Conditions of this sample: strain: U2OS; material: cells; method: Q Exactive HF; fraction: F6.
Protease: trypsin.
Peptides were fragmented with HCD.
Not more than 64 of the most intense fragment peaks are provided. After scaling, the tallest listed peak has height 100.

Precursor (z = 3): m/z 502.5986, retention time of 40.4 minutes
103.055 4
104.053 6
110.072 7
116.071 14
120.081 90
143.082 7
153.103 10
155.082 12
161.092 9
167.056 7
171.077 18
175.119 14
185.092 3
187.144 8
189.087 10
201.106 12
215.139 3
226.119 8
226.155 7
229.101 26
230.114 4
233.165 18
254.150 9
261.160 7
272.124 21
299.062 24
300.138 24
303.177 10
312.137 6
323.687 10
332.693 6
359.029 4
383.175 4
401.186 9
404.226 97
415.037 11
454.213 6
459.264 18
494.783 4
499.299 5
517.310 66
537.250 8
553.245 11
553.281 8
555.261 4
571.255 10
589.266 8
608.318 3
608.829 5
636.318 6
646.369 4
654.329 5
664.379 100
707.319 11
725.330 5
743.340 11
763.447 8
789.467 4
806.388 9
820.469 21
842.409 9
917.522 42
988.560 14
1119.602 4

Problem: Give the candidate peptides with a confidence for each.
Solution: STTPMAPGVFLTQR
Conf.: 0.99
Lower-ranked matches: -

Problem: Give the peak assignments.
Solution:
104.053	M immonium
120.081	F immonium
155.082	internal PG
161.092	a(2)
171.077	b(2)-H2O
175.119	y(1)
187.144	internal LT-CO
189.087	b(2)
201.106	internal PM-CO
215.139	internal LT
226.119	internal APG
229.101	internal PM
230.114	internal TQ
233.165	internal FL-CO
254.150	internal PGV
261.160	internal FL
272.124	b(3)-H2O
300.138	internal PMA
303.177	y(2)
323.687	y(5)-H2O 2+
332.693	y(5) 2+
401.186	internal TPMA
404.226	y(3)
454.213	internal PMAPG
459.264	y(8) 2+
494.783	y(9) 2+
499.299	y(4)-H2O
517.310	y(4)
553.281	internal PMAPGV
571.255	b(6)-H2O
589.266	b(6)
608.829	y(11) 2+
646.369	y(5)-H2O
664.379	y(5)
725.330	b(8)-H2O
743.340	b(8)
763.447	y(6)
820.469	y(7)
842.409	b(9)
917.522	y(8)
988.560	y(9)
1119.602	y(10)